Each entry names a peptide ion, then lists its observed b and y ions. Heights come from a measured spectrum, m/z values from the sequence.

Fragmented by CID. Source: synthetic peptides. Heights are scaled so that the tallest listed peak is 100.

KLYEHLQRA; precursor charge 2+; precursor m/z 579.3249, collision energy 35
242.186 4 b2
244.153 1 y4(2+)
246.156 5 y2
312.682 9 y5(2+)
336.179 1 b5(2+)
374.215 14 y3
377.204 2 y6(2+)
405.250 2 b3
456.751 2 b7(2+)
458.735 22 y7(2+)
487.299 22 y4
515.277 55 y8(2+)
534.801 100 b8(2+)
624.358 37 y5
671.351 8 b5
753.400 26 y6
784.435 8 b6
912.494 4 b7
916.464 43 y7
1029.548 17 y8
1068.595 1 b8

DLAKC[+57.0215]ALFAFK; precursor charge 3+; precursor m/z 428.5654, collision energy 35
147.113 2 y1
183.113 2 y3(2+)
214.629 1 b4(2+)
229.118 11 b2
256.647 20 y4(2+)
294.181 6 y2
294.644 6 b5(2+)
300.155 5 b3
313.189 8 y5(2+)
330.163 16 b6(2+)
365.218 25 y3
386.705 31 b7(2+)
428.250 1 b4
428.723 1 y7(2+)
460.239 8 b8(2+)
492.770 10 y8(2+)
495.758 5 b9(2+)
512.287 100 y4
569.292 2 b10(2+)
588.281 2 b5
625.371 8 y5
659.318 33 b6
696.408 1 y6
772.402 13 b7
856.439 1 y7
919.471 1 b8
990.508 1 b9

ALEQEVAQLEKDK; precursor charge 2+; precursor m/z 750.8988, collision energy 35
262.140 13 y2
314.171 5 b3
390.235 20 y3
416.232 1 y7(2+)
442.230 8 b4
519.277 23 y4
530.288 2 y9(2+)
571.272 19 b5
594.317 37 y10(2+)
620.333 1 b11(2+)
632.361 33 y5
658.838 87 y11(2+)
670.341 17 b6
677.846 3 b12(2+)
715.380 23 y12(2+)
741.378 31 b7
760.420 13 y6
831.457 100 y7
869.436 12 b8
930.525 72 y8
982.520 17 b9
1059.568 46 y9
1111.563 18 b10
1187.627 20 y10
1239.658 2 b11
1316.669 14 y11
1354.685 25 b12
1429.753 1 y12

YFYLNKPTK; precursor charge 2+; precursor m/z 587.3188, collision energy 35
237.158 1 y4(2+)
248.160 2 y2
294.179 1 y5(2+)
311.139 26 b2
345.213 18 y3
350.721 1 y6(2+)
415.216 1 b6(2+)
432.253 38 y7(2+)
463.742 1 b7(2+)
473.308 7 y4
474.202 18 b3
505.787 28 y8(2+)
700.435 37 y6
701.329 13 b5
829.424 3 b6
863.499 100 y7
926.477 1 b7
1010.567 6 y8
1027.525 4 b8

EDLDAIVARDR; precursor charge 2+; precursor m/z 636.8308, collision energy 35
175.119 1 y1
245.077 1 b2
290.146 1 y2
308.680 1 y5(2+)
358.161 1 b3
365.222 2 y6(2+)
400.741 79 y7(2+)
446.247 1 y3
458.254 3 y8(2+)
473.188 1 b4
492.261 1 b9(2+)
514.796 100 y9(2+)
517.284 2 y4
544.225 4 b5
549.775 1 b10(2+)
572.309 15 y10(2+)
616.353 3 y5
657.309 1 b6
729.437 1 y6
756.377 1 b7
800.474 1 y7
827.415 1 b8
915.501 1 y8
983.516 2 b9
1028.585 1 y9
1098.543 22 b10
1143.612 1 y10

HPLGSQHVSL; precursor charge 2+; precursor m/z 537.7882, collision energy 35
219.134 6 y2
235.119 38 b2
292.164 1 y5(2+)
310.661 3 b6(2+)
318.202 4 y3
348.203 2 b3
364.190 1 y7(2+)
379.191 76 b7(2+)
428.725 100 b8(2+)
455.261 4 y4
469.259 47 y9(2+)
472.241 63 b9(2+)
492.257 1 b5
583.320 1 y5
620.315 12 b6
670.352 1 y6
727.373 12 y7
757.374 19 b7
840.457 32 y8
856.442 5 b8
937.510 11 y9
943.474 2 b9

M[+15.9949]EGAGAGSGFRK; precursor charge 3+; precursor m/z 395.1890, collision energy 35
147.113 2 y1
152.111 1 y2(2+)
225.645 1 y3(2+)
254.156 4 y4(2+)
277.085 9 b2
297.672 7 y5(2+)
303.214 1 y2
326.182 21 y6(2+)
334.107 4 b3
361.701 38 y7(2+)
390.212 5 y8(2+)
405.144 1 b4
425.730 8 y9(2+)
450.282 3 y3
454.241 100 y10(2+)
462.165 2 b5
507.304 8 y4
518.762 19 y11(2+)
519.227 16 b11(2+)
533.202 1 b6
590.224 1 b7
594.336 2 y5
651.357 4 y6
677.256 1 b8
722.394 1 y7
734.277 1 b9
779.416 1 y8
850.453 1 y9

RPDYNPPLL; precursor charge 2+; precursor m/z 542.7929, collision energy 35
245.186 1 y2
254.161 2 b2
323.651 1 b5(2+)
342.239 9 y3
369.188 1 b3
372.177 30 b6(2+)
420.704 56 b7(2+)
439.292 84 y4
477.246 100 b8(2+)
532.251 6 b4
553.334 4 y5
646.294 92 b5
716.398 1 y6
743.347 11 b6
831.425 1 y7
840.400 1 b7
928.477 1 y8
953.484 19 b8

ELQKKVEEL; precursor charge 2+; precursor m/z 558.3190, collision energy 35
243.134 43 b2
261.145 7 y2
314.195 3 b5(2+)
363.729 3 b6(2+)
371.193 8 b3
373.226 8 y6(2+)
390.187 8 y3
428.250 64 b7(2+)
437.256 24 y7(2+)
489.255 7 y4
492.772 100 b8(2+)
493.798 88 y8(2+)
499.287 7 b4
617.350 33 y5
627.382 8 b5
726.451 19 b6
745.445 30 y6
855.493 36 b7
873.504 16 y7
984.536 5 b8
986.588 2 y8

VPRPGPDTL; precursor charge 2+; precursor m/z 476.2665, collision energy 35
197.128 3 b2
233.150 27 y2
254.156 14 b5(2+)
302.682 1 b6(2+)
348.177 1 y3
353.230 40 b3
360.195 70 b7(2+)
378.206 1 y7(2+)
410.719 87 b8(2+)
426.732 100 y8(2+)
445.229 6 y4
450.282 3 b4
502.251 1 y5
507.304 8 b5
599.304 57 y6
604.357 2 b6
719.383 50 b7
755.405 13 y7
820.431 18 b8
852.457 17 y8

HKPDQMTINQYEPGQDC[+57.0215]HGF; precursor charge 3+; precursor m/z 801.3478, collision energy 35
266.161 2 b2
318.116 1 y5(2+)
360.167 1 y3
363.214 1 b3
369.174 1 b6(2+)
382.145 1 y6(2+)
419.697 1 b7(2+)
459.182 26 y8(2+)
476.239 3 b8(2+)
478.241 4 b4
520.197 6 y4
523.703 2 y9(2+)
533.261 3 b9(2+)
597.290 11 b10(2+)
605.235 2 y10(2+)
606.299 2 b5
635.224 7 y5
678.822 12 b11(2+)
726.286 14 y12(2+)
737.340 7 b6
743.343 100 b12(2+)
763.283 7 y6
782.828 11 y13(2+)
791.870 38 b13(2+)
820.304 6 y7
820.380 6 b14(2+)
833.352 1 y14(2+)
838.388 3 b7
884.410 6 b15(2+)
898.872 2 y15(2+)
917.357 89 y8
941.923 10 b16(2+)
951.472 7 b8
962.901 3 y16(2+)
1021.938 1 b17(2+)
1046.400 18 y9
1065.515 5 b9
1068.941 6 y18(2+)
1118.979 1 b19(2+)
1132.989 1 y19(2+)
1193.573 2 b10
1209.463 10 y10
1337.521 2 y11
1356.636 1 b11
1451.564 3 y12
1485.679 8 b12
1564.649 1 y13
1639.753 1 b14
1665.696 1 y14

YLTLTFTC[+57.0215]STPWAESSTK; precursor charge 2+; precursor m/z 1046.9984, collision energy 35
335.193 3 y3
378.202 5 b3
422.225 9 y4
491.286 2 b4
547.262 1 y10(2+)
551.267 10 y5
592.334 3 b5
622.304 12 y6
627.277 1 y11(2+)
739.403 6 b6
751.335 2 y13(2+)
801.859 5 y14(2+)
808.384 4 y7
840.450 7 b7
858.401 7 y15(2+)
905.436 100 y8
908.925 4 y16(2+)
965.467 5 y17(2+)
1000.481 6 b8
1006.484 36 y9
1087.513 2 b9
1093.516 39 y10
1188.561 6 b10
1253.547 39 y11
1285.613 1 b11
1354.594 58 y12
1471.693 4 b12
1501.663 42 y13
1542.730 3 b13
1602.710 26 y14
1671.772 5 b14
1715.795 4 y15
1758.804 1 b15
1816.842 1 y16
1845.836 1 b16
1929.926 1 y17
1946.884 1 b17

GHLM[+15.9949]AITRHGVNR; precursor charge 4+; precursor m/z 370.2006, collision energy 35
98.047 1 b2(2+)
175.119 1 y1
194.775 9 y5(3+)
195.088 9 b2
223.130 2 y4(2+)
228.107 2 b4(2+)
246.809 1 y6(3+)
263.626 2 b5(2+)
280.491 1 y7(3+)
289.162 8 y2
291.659 10 y5(2+)
299.497 1 b8(3+)
308.172 3 b3
318.186 4 y8(3+)
320.168 2 b6(2+)
341.865 3 y9(3+)
345.184 14 b9(3+)
364.191 5 b10(3+)
369.710 1 y6(2+)
388.230 4 y3
390.877 4 y10(3+)
397.213 1 b11(3+)
420.233 100 y7(2+)
428.572 36 y11(3+)
435.228 1 b12(3+)
445.252 3 y4
448.742 2 b8(2+)
455.207 4 b4
474.258 1 y12(3+)
476.775 13 y8(2+)
512.294 16 y9(2+)
517.272 3 b9(2+)
526.244 19 b5
545.782 2 b10(2+)
582.311 1 y5
585.812 1 y10(2+)
595.317 1 b11(2+)
639.328 1 b6
642.354 1 y11(2+)
652.338 1 b12(2+)
740.376 1 b7
896.477 1 b8

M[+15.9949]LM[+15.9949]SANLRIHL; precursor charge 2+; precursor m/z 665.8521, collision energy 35
261.127 6 b2
269.161 14 y2
326.219 1 y5(2+)
382.245 7 y3
383.240 1 y6(2+)
408.162 7 b3
462.275 1 y8(2+)
475.233 4 b8(2+)
495.194 1 b4
531.775 4 b9(2+)
535.792 22 y9(2+)
538.346 16 y4
566.231 3 b5
592.334 7 y10(2+)
600.305 100 b10(2+)
651.430 9 y5
680.274 2 b6
765.473 17 y6
793.358 5 b7
836.510 9 y7
923.542 25 y8
949.459 11 b8
1062.543 30 b9
1070.578 12 y9
1183.662 3 y10
1199.602 1 b10